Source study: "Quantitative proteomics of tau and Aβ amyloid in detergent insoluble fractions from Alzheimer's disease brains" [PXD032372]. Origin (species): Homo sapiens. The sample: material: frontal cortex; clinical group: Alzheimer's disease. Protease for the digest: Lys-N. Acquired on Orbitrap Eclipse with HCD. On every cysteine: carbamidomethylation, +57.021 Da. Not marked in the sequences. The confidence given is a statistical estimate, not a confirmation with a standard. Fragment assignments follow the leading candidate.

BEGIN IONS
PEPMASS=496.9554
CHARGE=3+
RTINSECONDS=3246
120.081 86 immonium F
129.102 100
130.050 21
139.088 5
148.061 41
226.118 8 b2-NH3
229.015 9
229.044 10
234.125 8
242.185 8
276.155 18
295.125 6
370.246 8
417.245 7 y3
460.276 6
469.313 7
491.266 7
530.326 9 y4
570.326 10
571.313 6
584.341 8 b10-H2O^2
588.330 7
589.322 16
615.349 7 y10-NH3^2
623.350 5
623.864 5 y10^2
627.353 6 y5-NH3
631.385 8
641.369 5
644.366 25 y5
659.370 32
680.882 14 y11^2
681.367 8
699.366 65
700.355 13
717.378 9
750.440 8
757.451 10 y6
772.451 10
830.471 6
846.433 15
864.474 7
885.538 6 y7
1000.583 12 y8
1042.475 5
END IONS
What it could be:
#1 KNFVDKINLIER 0.99
Chemical formula: C67H113N19O19; Calculated monoisotopic mass: 1487.8460 Da; Intensity explained: 29%; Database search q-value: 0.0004
Likely also present: KAGLVDDFE, 2+, precursor 497.25. Ions: y1 148.061, b4 370.246, b5 469.313, b7 699.366, b8 846.433